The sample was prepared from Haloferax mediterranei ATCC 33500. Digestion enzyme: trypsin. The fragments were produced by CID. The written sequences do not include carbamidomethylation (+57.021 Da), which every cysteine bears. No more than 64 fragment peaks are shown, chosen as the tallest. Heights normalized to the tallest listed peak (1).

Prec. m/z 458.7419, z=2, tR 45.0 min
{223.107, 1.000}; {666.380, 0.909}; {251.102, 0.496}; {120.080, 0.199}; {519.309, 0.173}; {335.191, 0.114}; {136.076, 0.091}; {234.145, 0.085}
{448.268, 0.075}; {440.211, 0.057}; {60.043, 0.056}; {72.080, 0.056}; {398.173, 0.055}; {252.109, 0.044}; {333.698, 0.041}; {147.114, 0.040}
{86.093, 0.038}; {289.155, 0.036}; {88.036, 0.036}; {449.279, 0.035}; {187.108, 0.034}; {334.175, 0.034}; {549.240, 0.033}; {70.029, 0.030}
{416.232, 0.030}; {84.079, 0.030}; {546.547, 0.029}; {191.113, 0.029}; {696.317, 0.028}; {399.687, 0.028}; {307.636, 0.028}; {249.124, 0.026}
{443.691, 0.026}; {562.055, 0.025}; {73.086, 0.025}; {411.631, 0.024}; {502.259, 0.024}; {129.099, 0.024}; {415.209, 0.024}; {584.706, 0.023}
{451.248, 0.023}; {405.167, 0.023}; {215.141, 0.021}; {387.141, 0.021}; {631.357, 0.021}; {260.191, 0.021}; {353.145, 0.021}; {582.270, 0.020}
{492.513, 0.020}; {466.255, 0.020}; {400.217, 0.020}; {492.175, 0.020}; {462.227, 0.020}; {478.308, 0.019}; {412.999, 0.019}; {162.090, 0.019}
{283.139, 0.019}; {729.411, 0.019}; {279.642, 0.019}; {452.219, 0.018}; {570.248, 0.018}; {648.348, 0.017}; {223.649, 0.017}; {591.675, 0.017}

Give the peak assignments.
147.114 y1; 234.145 y2; 335.191 y3; 448.268 y4; 519.309 y5; 666.380 y6; 333.698 y6++; 251.102 b2; 398.173 b3; 60.043 a1; 223.107 a2; 215.141 IT internal; 84.079 Imm-K-NH3; 120.080 Imm-F; 136.076 Imm-Y

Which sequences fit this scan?
#1 SYFAITSK | 0.99

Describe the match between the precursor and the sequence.
The expected m/z is 458.7424, making the error -1.0 ppm.

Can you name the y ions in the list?
y1, y2, y3, y4, y5 and y6.

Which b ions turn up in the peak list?
b2 and b3.

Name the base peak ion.
The signal at m/z 223.107 corresponds to a2, namely the first 2 residues (SY), charge 1+, minus CO.